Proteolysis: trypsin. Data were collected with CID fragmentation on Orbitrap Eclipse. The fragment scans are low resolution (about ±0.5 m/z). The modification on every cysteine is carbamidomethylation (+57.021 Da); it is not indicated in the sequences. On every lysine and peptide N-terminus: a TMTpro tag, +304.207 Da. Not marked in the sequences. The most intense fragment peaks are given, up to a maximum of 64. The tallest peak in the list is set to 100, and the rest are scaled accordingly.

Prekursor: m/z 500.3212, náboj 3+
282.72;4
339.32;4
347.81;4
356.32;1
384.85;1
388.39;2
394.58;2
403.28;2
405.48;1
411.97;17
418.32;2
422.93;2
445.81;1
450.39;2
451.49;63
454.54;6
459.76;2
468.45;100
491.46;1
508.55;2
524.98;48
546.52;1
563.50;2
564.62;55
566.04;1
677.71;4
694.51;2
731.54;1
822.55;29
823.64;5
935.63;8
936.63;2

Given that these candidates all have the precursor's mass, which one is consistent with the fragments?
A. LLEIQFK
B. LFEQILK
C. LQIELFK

Best fit: B
b and y ion matches: 2 for A, 10 for B and 4 for C.

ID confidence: firm, 99%
Assignments:
ion	m/z
y2^2+	282.72
y3^2+	339.32
b3^2+	347.81
b4^2+	411.97
b1	418.32
y1	451.49
b6^2+	524.98
y2	564.62
y3	677.71
b3	694.51
b4	822.55
b4 iso1	823.64
b5	935.63
b5 iso1	936.63